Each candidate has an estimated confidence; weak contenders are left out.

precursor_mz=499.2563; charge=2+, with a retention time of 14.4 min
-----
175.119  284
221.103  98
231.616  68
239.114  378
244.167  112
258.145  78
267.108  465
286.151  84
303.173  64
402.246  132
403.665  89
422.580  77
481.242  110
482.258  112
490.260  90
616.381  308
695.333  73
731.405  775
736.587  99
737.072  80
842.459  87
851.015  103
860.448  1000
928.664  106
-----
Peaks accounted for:
- 175.119: y1
- 239.114: a2
- 267.108: b2
- 286.151: y2-NH3
- 402.246: y3
- 616.381: y5
- 695.333: b6
- 731.405: y6
- 860.448: y7
Call: HEDTIVQR (almost certain, 99%)
Elemental formula: C41H68N14O15 | Calculated mass: 996.4989 Da | Error: -0.8 ppm | Share of listed intensity explained: 72% | Source protein: Heterodisulfide reductase subunit A (hdrA, O66715) | Position in protein: 253-260 | Species: Aquifex aeolicus | Neutral mass: 996.498 Da

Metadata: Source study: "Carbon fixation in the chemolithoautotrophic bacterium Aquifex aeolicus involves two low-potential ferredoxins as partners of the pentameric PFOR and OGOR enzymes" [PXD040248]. Sample species: Aquifex aeolicus. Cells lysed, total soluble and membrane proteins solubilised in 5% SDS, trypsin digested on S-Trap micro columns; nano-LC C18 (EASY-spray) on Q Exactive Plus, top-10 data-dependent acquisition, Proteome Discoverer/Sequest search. Recorded for this sample: strain: VF5; material: cells; medium: SME mineral medium with thiosulfate under H2/CO2; time: late exponential phase; extract: total protein extract (5% SDS), S-Trap digestion. enzyme=trypsin. Fragmentation | HCD.